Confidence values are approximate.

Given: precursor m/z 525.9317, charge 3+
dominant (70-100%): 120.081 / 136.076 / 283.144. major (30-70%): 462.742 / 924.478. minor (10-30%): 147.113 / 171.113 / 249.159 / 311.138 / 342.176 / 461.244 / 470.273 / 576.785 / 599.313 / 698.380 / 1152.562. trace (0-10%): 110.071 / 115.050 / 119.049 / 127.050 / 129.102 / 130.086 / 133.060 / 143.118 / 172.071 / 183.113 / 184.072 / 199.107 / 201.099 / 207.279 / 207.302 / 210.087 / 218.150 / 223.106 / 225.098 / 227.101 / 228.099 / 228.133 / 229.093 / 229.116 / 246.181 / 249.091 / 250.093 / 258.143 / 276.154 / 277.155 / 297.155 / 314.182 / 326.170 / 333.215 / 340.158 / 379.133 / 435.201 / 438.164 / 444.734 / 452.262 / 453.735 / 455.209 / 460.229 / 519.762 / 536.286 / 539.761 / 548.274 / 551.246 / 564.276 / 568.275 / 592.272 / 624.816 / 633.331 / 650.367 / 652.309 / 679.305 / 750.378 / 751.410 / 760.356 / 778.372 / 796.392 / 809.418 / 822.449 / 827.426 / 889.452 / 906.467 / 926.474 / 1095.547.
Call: FYLGGNPEVEHSVK
Chance of being right: 0.99
Other candidates: none found
Mods: none; Calculated mass: 1574.7729 Da; Share of listed intensity explained: 85%; Bond coverage: 12 of 13; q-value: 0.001; Neutral mass: 1574.773 Da
Ion assignments: imm H 110.071; GG internal 115.050; imm F 120.081; y1-H2O 129.102; y1-NH3 130.086; imm Y 136.076; LG-CO internal 143.118; y1 147.113; LG internal 171.113; GN internal 172.071; PE-CO internal 199.107; HS internal 225.098; PE internal 227.101; LGG internal 228.133; GGN internal 229.093; EV internal 229.116; y2 246.181; YL-CO internal 249.159; YL internal 277.155; a2 283.144; b2 311.138; PEV internal 326.170; y3 333.215; LGGN internal 342.176; y4-H2O 452.262; y8-H2O 2+ 453.735; y8 2+ 462.742; y4 470.273; y9 2+ 519.762; y10-NH3 2+ 539.761; y10 2+ 548.274; y11-NH3 2+ 568.275; y11 2+ 576.785; PEVEH internal 592.272; y5 599.313; y12-NH3 2+ 624.816; y12 2+ 633.331; b6 652.309; PEVEHS internal 679.305; y6 698.380; y7-H2O 809.418; y7 827.426; y8-H2O 906.467; y8 924.478; y10 1095.547; y11 1152.562

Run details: Proteolytic enzyme: trypsin. Instrument used: Q Exactive HF. Fragmentation used: HCD.